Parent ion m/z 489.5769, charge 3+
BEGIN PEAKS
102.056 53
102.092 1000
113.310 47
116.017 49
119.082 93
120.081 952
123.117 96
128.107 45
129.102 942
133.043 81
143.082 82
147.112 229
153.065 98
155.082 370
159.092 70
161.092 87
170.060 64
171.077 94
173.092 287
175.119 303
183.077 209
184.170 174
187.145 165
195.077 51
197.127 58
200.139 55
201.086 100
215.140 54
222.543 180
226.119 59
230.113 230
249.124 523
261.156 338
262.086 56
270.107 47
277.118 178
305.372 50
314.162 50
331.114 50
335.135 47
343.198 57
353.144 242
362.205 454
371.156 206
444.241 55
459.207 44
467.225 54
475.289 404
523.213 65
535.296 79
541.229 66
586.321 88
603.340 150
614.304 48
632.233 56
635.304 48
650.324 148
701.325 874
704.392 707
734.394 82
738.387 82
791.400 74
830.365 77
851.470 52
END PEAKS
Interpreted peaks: 147.11 -> y1 +K; 261.16 -> y2 +N; 362.21 -> y3 +T; 475.29 -> y4 +L; 603.34 -> y5 +Q; 704.39 -> y6 +T; 201.09 -> b2 +EA; 129.10 -> y1-H2O; 586.32 -> y5-NH3; 183.08 -> b2-H2O; 270.11 -> b3-H2O; 371.16 -> b4-H2O; 632.23 -> b6-H2O; 102.06 -> a1; 173.09 -> a2; 343.20 -> int. LTQ; 133.04 -> imm C(cam)
Putative peptide: EASTC[+57.0215]TLTQLTNK (99%)
Chemical formula: C59H103N17O24S; Calculated monoisotopic mass: 1465.7083 Da; Mass error: +0.4 ppm; Bond coverage: 7 of 12; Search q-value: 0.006; From protein: Small ribosomal subunit protein eS1 (RPS1, A0A2J8EEL9); Location: 175-187; Protein's organism: Verticillium dahliae; Observed mass: 1465.709 Da; Order not fixed by the main ion series: E1-A2, S3-L7

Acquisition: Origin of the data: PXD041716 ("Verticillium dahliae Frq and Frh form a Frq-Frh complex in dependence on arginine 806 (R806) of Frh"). Sample: Verticillium dahliae JR2. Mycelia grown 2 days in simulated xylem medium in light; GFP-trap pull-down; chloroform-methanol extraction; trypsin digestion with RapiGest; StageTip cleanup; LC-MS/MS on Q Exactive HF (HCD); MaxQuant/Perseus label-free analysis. Enzyme: trypsin. The experiment used Q Exactive HF as its mass spectrometer. These are deconvoluted peaks, so an ion of higher charge, the precursor included, can appear at its 1+ m/z.